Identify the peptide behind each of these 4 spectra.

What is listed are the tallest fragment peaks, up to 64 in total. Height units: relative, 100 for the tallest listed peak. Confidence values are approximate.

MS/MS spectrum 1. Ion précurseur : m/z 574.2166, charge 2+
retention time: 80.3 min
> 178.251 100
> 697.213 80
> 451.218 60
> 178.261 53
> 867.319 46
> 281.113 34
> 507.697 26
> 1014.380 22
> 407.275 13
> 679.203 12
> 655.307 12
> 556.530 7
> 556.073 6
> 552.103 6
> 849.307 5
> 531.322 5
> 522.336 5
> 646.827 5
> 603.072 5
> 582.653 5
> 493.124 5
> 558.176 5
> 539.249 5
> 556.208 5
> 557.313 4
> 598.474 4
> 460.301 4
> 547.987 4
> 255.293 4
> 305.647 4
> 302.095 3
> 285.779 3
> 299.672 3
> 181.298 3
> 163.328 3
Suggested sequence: DDDM(+15.99)GFGLFD
Est. probability: 0.90
Calculated monoisotopic mass: 1146.4176 Da
Explained intensity: 49%
Bond coverage: 4 of 9
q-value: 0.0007
Order taken from the database: D1-M4, G5-F6, G7-L8
Ion assignments: {"y2": 281.11, "y4": 451.22, "b4": 493.12, "y6": 655.31, "b6-18": 679.20, "b6": 697.21, "b8-18": 849.31, "b8": 867.32, "b9": 1014.38}

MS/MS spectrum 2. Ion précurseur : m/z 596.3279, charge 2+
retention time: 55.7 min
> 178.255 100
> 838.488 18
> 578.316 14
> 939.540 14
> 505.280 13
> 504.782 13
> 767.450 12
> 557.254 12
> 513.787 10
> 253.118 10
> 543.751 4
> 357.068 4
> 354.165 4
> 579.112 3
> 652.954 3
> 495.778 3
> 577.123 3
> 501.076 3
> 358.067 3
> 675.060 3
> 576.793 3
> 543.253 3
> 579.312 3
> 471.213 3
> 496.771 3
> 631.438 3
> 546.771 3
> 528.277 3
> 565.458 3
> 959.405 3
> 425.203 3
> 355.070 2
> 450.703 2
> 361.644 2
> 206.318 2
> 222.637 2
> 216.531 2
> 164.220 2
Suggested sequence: GRVGNLGLATSF
Est. probability: 0.90
Calculated monoisotopic mass: 1190.6408 Da
Explained intensity: 32%
Bond coverage: 4 of 11
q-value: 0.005
Order taken from the database: G1-L8
Ion assignments: {"y2": 253.12, "y3": 354.17, "y4": 425.20, "b11-18(2+)": 504.78, "b11-18(2+) iso1": 505.28, "b11(2+)": 513.79, "b8": 767.45, "b9": 838.49, "b10": 939.54}

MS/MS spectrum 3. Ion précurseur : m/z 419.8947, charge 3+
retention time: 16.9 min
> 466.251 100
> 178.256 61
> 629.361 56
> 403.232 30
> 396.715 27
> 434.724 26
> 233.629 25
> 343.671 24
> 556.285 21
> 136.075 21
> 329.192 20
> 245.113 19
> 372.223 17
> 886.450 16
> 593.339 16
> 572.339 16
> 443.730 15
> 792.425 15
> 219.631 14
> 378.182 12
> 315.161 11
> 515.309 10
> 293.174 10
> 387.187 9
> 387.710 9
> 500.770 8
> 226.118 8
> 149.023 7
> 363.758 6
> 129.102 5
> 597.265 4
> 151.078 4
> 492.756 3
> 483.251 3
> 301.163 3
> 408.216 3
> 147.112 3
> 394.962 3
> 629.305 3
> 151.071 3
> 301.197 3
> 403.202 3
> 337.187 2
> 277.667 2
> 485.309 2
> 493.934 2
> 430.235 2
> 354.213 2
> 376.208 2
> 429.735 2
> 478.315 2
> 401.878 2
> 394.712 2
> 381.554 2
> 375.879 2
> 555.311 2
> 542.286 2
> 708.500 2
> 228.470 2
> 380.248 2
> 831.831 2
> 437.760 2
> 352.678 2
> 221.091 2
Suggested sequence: RTAHYGSLPQK
Est. probability: 0.99
Calculated monoisotopic mass: 1256.6626 Da
Explained intensity: 67%
Bond coverage: 7 of 10
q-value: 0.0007
Order taken from the database: R1-A3, P9-Q10
Ion assignments: {"y1-18": 129.10, "Imm-Y": 136.08, "y1": 147.11, "internal YG": 221.09, "internal PQ": 226.12, "b4(2+)": 233.63, "y5-18(2+)": 277.67, "a3": 301.20, "b5(2+)": 315.16, "b3": 329.19, "b6(2+)": 343.67, "y3-18": 354.21, "y3": 372.22, "b7-18(2+)": 378.18, "b7(2+)": 387.19, "y7-18(2+)": 387.71, "y7(2+)": 396.72, "b8-18(2+)": 434.72, "b8(2+)": 443.73, "b4": 466.25, "b9-18(2+)": 483.25, "y4": 485.31, "y10-18(2+)": 542.29, "y5-17": 555.31, "b10(2+)": 556.29, "y5": 572.34, "y6": 629.36, "y7": 792.43, "b8": 886.45}

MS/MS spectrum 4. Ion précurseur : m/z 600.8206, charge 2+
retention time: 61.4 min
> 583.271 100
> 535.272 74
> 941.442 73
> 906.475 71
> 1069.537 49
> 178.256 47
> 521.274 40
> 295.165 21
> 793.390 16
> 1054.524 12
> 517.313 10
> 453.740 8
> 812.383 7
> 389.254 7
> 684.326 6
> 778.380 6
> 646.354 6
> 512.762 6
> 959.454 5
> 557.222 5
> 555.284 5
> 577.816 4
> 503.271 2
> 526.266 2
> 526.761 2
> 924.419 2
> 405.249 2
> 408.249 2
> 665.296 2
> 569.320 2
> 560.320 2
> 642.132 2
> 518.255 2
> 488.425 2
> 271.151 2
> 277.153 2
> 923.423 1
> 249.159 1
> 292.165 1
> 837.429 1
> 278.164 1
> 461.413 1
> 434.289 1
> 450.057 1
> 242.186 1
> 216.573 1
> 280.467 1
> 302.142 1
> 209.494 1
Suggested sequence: KIFQEM(+15.99)LYI
Est. probability: 0.99
Calculated monoisotopic mass: 1199.6260 Da
Explained intensity: 61%
Bond coverage: 7 of 8
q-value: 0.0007
Order taken from the database: K1-I2
Ion assignments: {"b2": 242.19, "y2-18": 277.15, "y2": 295.17, "b3": 389.25, "y3": 408.25, "b7(2+)": 453.74, "b4": 517.31, "b8-18(2+)": 526.27, "b8-17(2+)": 526.76, "b8(2+)": 535.27, "y4": 555.28, "b5": 646.35, "y5": 684.33, "b6": 793.39, "y6": 812.38, "b7": 906.48, "y7-18": 941.44, "y7": 959.45, "y8-18": 1054.52, "b8": 1069.54}

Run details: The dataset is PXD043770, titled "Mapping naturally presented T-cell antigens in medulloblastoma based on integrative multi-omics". The sample material stems from Homo sapiens. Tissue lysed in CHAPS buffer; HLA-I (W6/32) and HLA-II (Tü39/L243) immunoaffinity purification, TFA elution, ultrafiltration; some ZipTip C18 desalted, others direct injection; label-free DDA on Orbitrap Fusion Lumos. The spectra come from peptides that were not subjected to protease digestion. Acquisition details: instrument Orbitrap Fusion Lumos, fragmentation CID.